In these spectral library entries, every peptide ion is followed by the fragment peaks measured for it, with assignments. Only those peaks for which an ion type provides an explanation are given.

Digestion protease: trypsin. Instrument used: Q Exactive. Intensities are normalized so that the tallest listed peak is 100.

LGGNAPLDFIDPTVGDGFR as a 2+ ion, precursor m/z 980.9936
171.11:4 = b2
175.12:7 = y1
229.09:9 = internal-GGN
300.13:16 = internal-GGNA
326.17:20 = internal-PLD
379.21:42 = y3
385.22:5 = a5
396.19:6 = b5-NH3
413.21:9 = b5
473.24:8 = internal-PLDF
551.26:9 = y5
830.41:5 = y8-H2O
831.39:4 = y8-NH3
848.43:100 = y8
963.45:9 = y9
1076.53:5 = y10
1223.60:8 = y11
1338.64:5 = y12
1548.78:11 = y14
Match confidence: 99%

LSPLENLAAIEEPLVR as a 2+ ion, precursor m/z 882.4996
175.12:35 = y1
201.12:12 = b2
280.16:18 = b3-H2O
298.18:14 = b3
340.19:42 = internal-PLE
357.18:9 = internal-LEN
427.22:9 = internal-SPLE
454.23:29 = internal-PLEN
467.30:17 = y4-NH3
484.32:74 = y4
522.29:7 = b5-H2O
540.31:7 = b5
567.31:19 = internal-PLENL
613.37:33 = y5
638.35:7 = internal-PLENLA
742.41:42 = y6
855.50:42 = y7
926.53:75 = y8
997.57:100 = y9
1110.66:21 = y10
1224.70:30 = y11
1353.73:25 = y12
1466.82:7 = y13
Match confidence: 99%